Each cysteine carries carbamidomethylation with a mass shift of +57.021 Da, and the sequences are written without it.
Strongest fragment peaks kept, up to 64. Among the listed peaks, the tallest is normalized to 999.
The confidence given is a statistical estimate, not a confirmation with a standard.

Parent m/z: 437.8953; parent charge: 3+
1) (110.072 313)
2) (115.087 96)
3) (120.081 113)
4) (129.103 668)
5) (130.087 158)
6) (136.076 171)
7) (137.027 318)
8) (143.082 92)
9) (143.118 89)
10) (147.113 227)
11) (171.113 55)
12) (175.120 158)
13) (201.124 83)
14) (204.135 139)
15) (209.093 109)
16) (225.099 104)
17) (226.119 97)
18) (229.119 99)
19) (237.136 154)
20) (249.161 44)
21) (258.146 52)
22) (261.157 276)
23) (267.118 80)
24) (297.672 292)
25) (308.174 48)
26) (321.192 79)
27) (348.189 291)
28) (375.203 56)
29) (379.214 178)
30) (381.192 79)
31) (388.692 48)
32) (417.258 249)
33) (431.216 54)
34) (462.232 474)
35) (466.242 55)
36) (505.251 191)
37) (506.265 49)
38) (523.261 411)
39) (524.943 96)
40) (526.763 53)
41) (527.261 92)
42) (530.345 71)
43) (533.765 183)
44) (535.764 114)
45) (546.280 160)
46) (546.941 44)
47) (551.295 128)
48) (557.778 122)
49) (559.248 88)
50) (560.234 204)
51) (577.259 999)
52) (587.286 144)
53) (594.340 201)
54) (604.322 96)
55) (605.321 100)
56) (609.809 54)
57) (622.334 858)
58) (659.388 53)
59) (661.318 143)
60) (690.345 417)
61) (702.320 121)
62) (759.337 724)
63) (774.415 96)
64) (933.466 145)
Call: AAVHSGVLDNSGGK (confidence 0.99)
Mods: none | Elemental formula: C54H90N18O20 | Calculated mass: 1310.6579 Da | Mass error: +4.7 ppm | Bond coverage: 12 of 13 | Residues whose order the peaks leave open: none
Identified fragments: y1 (147.113), y2 (204.135), y3 (261.157), y4 (348.189), y5 (462.232), y6 (577.259), y7 (690.345), y10 (933.466), y11^2+ (535.764), b2 (143.082), b4 (379.214), b5 (466.242), b6 (523.261), b7 (622.334), y1-H2O (129.103), y1-NH3 (130.087), y6-H2O (559.248), y6-NH3 (560.234), y11-H2O^2+ (526.763), b6-H2O (505.251), b7-H2O (604.322), a2 (115.087), a7 (594.340), AV-CO internal (143.118), AV internal (171.113), LD-CO internal (201.124), HS internal (225.099), LD internal (229.119), VH internal (237.136), AVH internal (308.174), VHSG internal (381.192), imm(H) (110.072)

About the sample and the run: The sample was obtained from Homo sapiens. How were the ions fragmented? By HCD.